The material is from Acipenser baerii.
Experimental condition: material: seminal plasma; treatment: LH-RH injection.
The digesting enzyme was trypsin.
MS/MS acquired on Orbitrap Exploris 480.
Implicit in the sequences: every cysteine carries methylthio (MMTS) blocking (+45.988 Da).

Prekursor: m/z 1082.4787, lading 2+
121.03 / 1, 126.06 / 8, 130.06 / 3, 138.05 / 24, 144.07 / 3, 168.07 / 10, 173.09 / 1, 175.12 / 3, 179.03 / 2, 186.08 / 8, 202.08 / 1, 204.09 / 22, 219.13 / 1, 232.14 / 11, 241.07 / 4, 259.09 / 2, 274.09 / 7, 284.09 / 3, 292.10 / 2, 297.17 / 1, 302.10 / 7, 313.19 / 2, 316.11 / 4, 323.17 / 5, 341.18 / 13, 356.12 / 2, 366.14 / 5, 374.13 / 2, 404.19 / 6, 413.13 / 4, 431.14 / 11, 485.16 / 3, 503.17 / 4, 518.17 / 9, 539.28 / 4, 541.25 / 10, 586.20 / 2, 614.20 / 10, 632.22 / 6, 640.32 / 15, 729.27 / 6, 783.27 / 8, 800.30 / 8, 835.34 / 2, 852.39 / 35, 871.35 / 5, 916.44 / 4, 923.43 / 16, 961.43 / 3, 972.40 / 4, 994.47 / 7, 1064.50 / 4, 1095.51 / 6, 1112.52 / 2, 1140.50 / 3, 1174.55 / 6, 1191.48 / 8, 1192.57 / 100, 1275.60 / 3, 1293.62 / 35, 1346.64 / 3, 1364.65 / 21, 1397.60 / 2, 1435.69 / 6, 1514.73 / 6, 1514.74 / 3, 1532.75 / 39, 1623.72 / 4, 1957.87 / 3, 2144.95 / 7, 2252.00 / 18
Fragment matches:
- 175.12: y1
- 232.14: y2
- 404.19: y4
- 541.25: y5
- 640.32: y6
- 852.39: y8
- 923.43: y9
- 994.47: y10
- 1095.51: y11
- 1192.57: y12
- 1293.62: y13
- 1364.65: y14
- 1435.69: y15
- 1532.75: y16
- 259.09: b2
- 316.11: b3
- 431.14: b4
- 518.17: b5
- 632.22: b6
- 729.27: b7
- 800.30: b8
- 871.35: b9
- 972.40: b10
- 1623.72: b17
- 1174.55: y12-18
- 1275.60: y13-18
- 1346.64: y14-18
- 1514.74: y16-18
- 413.13: b4-18
- 614.20: b6-18
- 783.27: b8-17
- 173.09: internal-AT
- 202.08: internal-SN
- 284.09: internal-EGD-18
- 302.10: internal-EGD
- 341.18: internal-PAAT
- 374.13: internal-GDSN
- 539.28: internal-PAATPT
Candidate peptides:
1. [Acetyl]-SEGDSNPAATPTAAPDVHGDGR [99%]
Precursor error: -1.7 ppm; Explained intensity: 71%; Cleavages seen: 18 of 21; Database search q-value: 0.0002; Protein match: Platelet-activating factor acetylhydrolase IB subunit alpha1 (PAFAH1B3, A0AAD8CQR0); Measured neutral mass: 2162.943 Da